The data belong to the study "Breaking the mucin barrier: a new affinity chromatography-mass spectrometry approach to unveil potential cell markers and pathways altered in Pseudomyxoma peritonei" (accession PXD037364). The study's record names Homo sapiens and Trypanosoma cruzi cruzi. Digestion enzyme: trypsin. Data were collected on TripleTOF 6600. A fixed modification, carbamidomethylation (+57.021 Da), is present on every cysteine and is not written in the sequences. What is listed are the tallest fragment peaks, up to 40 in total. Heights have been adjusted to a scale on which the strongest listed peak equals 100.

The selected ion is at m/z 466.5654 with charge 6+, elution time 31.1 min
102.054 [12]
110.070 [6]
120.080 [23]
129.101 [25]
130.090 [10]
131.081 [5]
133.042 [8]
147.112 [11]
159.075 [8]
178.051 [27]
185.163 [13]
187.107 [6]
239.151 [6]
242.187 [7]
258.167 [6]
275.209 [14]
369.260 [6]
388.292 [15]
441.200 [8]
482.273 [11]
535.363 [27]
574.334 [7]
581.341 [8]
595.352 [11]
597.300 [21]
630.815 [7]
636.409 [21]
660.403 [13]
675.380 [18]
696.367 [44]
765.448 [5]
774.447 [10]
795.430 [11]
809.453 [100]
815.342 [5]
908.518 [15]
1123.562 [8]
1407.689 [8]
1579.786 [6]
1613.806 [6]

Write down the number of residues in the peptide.
The peptide is 23 residues long.

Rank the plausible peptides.
1. LVRPEVDVM[Oxidation]CTAFHDNEETFLKK (prob. 99%)

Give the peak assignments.
ion	m/z
y1	147.112
y2	275.209
y3	388.292
y4	535.363
y5	636.409
y6	765.448
y9	1123.562
y10^2+	630.815
y11	1407.689
y13	1579.786
b3	369.260
b5	595.352
b7	809.453
b8	908.518
y1-18	129.101
a2	185.163
internal-LK	242.187
internal-PEVD	441.200
internal-VRPE	482.273
E immonium	102.054
H immonium	110.070
F immonium	120.080
C(cam) immonium	133.042

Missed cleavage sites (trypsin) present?
Uncut after K22; total 1.